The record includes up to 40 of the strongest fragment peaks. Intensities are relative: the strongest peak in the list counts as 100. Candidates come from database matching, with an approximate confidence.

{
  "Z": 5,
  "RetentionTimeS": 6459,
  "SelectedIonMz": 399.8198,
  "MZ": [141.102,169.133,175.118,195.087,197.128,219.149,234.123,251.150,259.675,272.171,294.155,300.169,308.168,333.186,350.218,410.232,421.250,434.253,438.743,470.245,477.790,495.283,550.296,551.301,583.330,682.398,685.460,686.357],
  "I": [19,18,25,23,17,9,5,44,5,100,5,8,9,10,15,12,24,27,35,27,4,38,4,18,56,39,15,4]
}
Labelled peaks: {"y1 +R": 175.118, "y3 +SA": 333.186, "y4 +H": 470.245, "y5 +I": 583.330, "y6 +V": 682.398, "y7++ +H": 410.232, "y8++ +G": 438.743, "y9++ +L": 495.283, "b3 +VLH": 350.218, "b11-H2O++": 551.301, "internal PV-CO": 169.133, "internal GH": 195.087, "internal PV": 197.128, "internal LH": 251.150, "internal GHV": 294.155, "internal LGH": 308.168}
Leading candidate: VLHPVAGNSMLGHVIHSAR, 0.99
PTMs: none; Elemental formula: C87H143N29O23S; Mass error: -0.3 ppm; Intensity explained: 64%; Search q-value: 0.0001; From protein: Bifunctional protein GlmU (glmU, Q88BX6); Species: Pseudomonas putida

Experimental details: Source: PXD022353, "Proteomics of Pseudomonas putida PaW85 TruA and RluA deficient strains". Biological source: Pseudomonas putida KT2440. Experimental condition: strain: PaW85 (KT2440 isogenic); material: whole cells; genotype: rluA deletion; medium: M9 glucose + casamino acids; time: mid-log phase. The protease here was trypsin. Data acquired on LTQ Orbitrap XL.